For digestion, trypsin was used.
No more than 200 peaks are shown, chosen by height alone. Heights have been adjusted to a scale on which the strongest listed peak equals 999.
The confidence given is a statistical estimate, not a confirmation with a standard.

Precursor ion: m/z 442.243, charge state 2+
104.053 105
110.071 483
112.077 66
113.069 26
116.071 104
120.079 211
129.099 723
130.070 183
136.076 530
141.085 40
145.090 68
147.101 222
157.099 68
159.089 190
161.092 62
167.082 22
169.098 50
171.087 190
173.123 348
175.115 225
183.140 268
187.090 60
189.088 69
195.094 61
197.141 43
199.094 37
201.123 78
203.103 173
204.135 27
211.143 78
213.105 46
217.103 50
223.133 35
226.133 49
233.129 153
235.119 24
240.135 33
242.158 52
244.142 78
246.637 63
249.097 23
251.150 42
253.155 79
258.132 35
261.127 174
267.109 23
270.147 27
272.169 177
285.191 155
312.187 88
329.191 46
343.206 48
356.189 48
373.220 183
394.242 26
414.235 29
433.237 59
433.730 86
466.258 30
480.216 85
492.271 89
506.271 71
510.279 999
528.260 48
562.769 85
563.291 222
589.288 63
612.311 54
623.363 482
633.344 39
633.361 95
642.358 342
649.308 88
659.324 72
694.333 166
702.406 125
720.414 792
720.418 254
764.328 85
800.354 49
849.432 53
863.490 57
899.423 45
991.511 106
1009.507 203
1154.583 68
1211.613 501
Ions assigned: 272.169 [y2] | 373.220 [y3] | 510.279 [y4] | 623.363 [y5] | 312.187 [y5²⁺] | 720.414 [y6] | 261.127 [b2] | 612.311 [b5] | 356.189 [y3-NH3] | 492.271 [y4-H2O] | 246.637 [y4-H2O²⁺] | 702.406 [y6-H2O] | 233.129 [a2] | 433.237 [parent-H2O²⁺] | 433.730 [parent-NH3²⁺] | 110.071 [imm. H] | 136.076 [imm. Y]
Top hit: YPIHTPR
Reliability: high
Modified residues: none; Formula: C41H62N12O10; Intensity explained: 38%; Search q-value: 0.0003; Neutral mass: 882.471 Da